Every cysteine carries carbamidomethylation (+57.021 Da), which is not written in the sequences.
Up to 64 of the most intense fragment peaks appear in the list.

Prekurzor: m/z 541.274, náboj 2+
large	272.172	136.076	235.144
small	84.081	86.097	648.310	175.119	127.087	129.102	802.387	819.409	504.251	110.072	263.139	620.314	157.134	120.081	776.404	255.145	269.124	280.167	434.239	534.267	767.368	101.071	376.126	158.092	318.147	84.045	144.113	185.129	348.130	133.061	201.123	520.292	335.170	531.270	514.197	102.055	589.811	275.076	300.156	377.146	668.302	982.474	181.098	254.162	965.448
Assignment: VYK[Carbamyl]NFDPR
Posterior probability: 0.90
Mods: carbamylation on K3
Molecular formula: C49H72N14O14
Calculated mass: 1080.5352 Da
Bonds covered: 6 of 7
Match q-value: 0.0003
Measured neutral mass: 1080.533 Da
What each peak is:
175.119	y1
272.172	y2
534.267	y4
648.310	y5
819.409	y6
982.474	y7
263.139	b2
434.239	b3
158.092	y1-NH3
254.162	y2-H2O
255.145	y2-NH3
802.387	y6-NH3
965.448	y7-NH3
235.144	a2
335.170	internal-YK[Carbamyl]
377.146	internal-NFD
120.081	immonium F
136.076	immonium Y

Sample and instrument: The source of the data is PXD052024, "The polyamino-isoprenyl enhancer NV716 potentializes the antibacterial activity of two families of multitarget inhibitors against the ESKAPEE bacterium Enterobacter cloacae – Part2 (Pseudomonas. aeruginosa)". Sample source (organism): Pseudomonas aeruginosa BWHPSA046. The sample: strain: PAO1; material: total cell lysate; extract: streptavidin enrichment of desthiobiotin-clicked proteins. The sample was digested using trypsin. MS used: Q Exactive Plus. Peaks come from MaxQuant's processed lists, in which most multiply charged fragments are given as 1+.